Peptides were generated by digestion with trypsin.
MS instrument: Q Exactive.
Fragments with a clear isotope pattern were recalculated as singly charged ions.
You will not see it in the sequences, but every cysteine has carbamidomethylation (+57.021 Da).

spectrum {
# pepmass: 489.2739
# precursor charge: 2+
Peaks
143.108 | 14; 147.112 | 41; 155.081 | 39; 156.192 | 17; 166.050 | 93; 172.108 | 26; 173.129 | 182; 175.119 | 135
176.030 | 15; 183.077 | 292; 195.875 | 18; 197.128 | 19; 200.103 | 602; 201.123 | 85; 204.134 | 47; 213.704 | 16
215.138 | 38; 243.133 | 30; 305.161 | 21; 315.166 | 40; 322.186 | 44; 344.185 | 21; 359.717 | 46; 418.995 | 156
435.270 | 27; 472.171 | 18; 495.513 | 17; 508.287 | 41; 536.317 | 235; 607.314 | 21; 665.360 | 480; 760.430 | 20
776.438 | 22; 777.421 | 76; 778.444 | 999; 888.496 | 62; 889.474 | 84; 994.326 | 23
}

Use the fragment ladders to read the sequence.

The precursor's neutral mass is 976.533 Da, given m/z 489.2739 and charge 2+.

y ions: C-terminus first, starting mass water plus a proton (19.018):
y1 175.119: +156.101 = R
y2 322.186: +147.067 = F
y3 435.270: +113.084 = L/I
y4 536.317: +101.047 = T
y5 665.360: +129.043 = E
y6 778.444: +113.084 = L/I
How far from the last y ion to MH+? 199.10 = a gap that may be A + Q (this step gives no order)

So far the sequence reads {199.10}LETLFR, with masses in place of the unread parts. Each L may be isoleucine.

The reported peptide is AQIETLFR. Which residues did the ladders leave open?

199.10 = AQ (calculated 199.096)
Calculated mass 976.534 Da; observed 976.533 Da.

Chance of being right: 99%
Peak identities: 172.11 a2, 175.12 y1, 183.08 b2-NH3, 197.13 internal-TL-H2O, 200.10 b2, 215.14 internal-TL, 243.13 internal-IE, 305.16 y2-NH3, 322.19 y2, 435.27 y3, 536.32 y4, 665.36 y5, 760.43 y6-H2O, 778.44 y6, 888.50 y7-H2O, 889.47 y7-NH3